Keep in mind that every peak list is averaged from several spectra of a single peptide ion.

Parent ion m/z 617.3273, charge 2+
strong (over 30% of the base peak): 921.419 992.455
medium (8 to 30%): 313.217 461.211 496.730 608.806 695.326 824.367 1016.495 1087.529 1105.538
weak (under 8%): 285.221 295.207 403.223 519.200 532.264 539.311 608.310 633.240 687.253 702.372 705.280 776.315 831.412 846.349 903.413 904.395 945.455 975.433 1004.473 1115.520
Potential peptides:
- KLAPEYENAAK 0.99
Monoisotopic mass: 1232.6401 Da
Taxon: Zea mays
Residues the ladder does not order: none
Interpreted peaks:
403.22 y4
532.26 y5
695.33 y6
824.37 y7
921.42 y8
461.21 y8++
992.46 y9
496.73 y9++
1105.54 y10
313.22 b3
539.31 b5
702.37 b6
831.41 b7
945.46 b8
1016.50 b9
1087.53 b10
903.41 y8-H2O
904.40 y8-NH3
975.43 y9-NH3
295.21 b3-H2O
285.22 a3
608.31 precursor-H2O++
608.81 precursor-NH3++
519.20 internal PEYE
633.24 internal PEYEN

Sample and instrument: Origin (species): Zea mays. Ion dissociation was performed by CID.